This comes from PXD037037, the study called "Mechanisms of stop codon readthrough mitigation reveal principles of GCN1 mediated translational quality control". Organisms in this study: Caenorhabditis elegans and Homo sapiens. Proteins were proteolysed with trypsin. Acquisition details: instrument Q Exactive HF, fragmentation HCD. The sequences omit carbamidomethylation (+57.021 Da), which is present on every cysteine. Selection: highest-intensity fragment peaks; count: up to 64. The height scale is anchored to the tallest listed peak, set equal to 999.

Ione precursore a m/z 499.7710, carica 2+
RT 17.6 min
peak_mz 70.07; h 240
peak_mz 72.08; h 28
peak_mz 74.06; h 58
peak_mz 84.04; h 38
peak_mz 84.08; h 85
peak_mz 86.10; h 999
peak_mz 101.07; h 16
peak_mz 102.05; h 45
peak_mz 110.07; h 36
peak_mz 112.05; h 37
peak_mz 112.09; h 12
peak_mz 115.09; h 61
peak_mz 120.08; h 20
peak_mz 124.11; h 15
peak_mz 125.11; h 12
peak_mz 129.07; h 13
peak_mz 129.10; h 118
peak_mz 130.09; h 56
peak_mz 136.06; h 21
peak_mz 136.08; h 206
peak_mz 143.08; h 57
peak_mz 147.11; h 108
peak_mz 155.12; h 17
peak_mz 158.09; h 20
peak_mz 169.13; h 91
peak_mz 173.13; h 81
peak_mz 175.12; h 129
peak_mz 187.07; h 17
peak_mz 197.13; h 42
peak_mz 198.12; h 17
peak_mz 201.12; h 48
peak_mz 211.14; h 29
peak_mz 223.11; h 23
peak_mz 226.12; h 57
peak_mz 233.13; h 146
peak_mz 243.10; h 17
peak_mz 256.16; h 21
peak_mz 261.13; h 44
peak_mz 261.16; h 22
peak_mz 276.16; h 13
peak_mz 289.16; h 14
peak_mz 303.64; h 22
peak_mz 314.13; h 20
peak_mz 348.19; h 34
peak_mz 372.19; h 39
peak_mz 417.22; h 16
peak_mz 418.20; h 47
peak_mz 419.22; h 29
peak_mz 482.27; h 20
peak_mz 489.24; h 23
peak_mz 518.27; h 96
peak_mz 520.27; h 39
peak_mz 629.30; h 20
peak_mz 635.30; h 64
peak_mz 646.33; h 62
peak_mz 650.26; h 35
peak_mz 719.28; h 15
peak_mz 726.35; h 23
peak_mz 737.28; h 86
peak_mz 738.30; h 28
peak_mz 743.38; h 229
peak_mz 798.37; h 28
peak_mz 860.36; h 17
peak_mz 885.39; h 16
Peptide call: AAIPQTQNR (99%)
PTMs: none; Error: -3.0 ppm; Explained intensity: 54%; Protein match: Polyadenylate-binding protein 1 (PABPC1, P11940); Precursor neutral mass: 997.527 Da; Peptide ends: one end was not made by the enzyme
Matched peaks:
70.07  immonium P
74.06  immonium T
84.04  immonium Q-17
86.10  immonium L/I
101.07  immonium Q
112.09  immonium R-17
115.09  a2
143.08  b2
158.09  y1-17
175.12  y1
198.12  internal PQ-28
211.14  internal IP
226.12  internal PQ
256.16  b3
289.16  y2
372.19  y6^2
417.22  y3
518.27  y4
629.30  y5-17
646.33  y5
726.35  y6-17
743.38  y6